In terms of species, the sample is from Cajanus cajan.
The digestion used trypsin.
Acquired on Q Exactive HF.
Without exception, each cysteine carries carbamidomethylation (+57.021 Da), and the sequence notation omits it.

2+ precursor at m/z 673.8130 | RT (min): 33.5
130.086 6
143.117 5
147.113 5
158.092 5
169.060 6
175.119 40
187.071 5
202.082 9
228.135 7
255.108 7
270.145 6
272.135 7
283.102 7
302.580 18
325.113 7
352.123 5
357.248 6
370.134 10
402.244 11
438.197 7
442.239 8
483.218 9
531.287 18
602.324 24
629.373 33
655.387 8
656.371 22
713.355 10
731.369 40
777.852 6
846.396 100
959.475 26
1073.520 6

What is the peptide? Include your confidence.
EGSNIDEAEVQR
Estimated probability: 0.99

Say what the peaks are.
y1-NH3 at 158.092; b2-H2O at 169.060; y1 at 175.119; b2 at 187.071; internal SN at 202.082; internal NI at 228.135; b4-H2O at 370.134; y3 at 402.244; b5-H2O at 483.218; y4 at 531.287; y5 at 602.324; y6-H2O at 713.355; y6 at 731.369; y7 at 846.396; y8 at 959.475; y9 at 1073.520

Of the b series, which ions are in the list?
b2.